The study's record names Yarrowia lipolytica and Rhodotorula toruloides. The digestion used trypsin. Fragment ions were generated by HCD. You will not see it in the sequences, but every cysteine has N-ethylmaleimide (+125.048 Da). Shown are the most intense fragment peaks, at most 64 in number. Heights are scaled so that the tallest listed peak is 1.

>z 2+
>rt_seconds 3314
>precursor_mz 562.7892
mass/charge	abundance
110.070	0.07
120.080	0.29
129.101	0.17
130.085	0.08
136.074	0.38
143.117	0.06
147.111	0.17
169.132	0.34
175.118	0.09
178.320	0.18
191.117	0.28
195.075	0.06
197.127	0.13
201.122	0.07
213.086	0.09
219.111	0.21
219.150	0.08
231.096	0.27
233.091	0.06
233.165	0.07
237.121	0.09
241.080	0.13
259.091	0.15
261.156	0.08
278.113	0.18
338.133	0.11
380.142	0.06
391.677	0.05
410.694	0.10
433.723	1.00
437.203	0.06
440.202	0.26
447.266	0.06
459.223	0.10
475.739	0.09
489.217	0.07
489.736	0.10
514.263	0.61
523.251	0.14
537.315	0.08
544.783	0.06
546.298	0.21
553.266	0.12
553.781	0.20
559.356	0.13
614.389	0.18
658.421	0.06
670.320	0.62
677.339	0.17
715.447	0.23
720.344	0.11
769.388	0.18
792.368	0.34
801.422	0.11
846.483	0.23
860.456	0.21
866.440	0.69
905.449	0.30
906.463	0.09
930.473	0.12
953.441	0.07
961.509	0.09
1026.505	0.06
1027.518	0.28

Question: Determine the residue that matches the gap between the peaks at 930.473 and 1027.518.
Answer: Peak-to-peak difference 97.045; matches proline (P), residue mass 97.053.

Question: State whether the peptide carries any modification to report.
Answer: No.

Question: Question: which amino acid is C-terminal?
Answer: That is lysine (K).

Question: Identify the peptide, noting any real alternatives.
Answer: PPEYTPHGVK, confident, 99%

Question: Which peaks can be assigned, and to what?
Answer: 514.263 (y9(2+)); 136.074 (Y immonium); 1027.518 (y9); 440.202 (b8(2+)); 553.781 (parent-H2O(2+)); 147.111 (y1); 129.101 (y1-H2O); 930.473 (y8); 801.422 (y7); 489.736 (b9(2+)); 130.085 (y1-NH3); 537.315 (y5); 110.070 (H immonium)

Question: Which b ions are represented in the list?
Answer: b8 and b9.

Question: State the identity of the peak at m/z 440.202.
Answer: m/z 440.202: b8(2+), the first 8 residues (PPEYTPHG), charge 2+.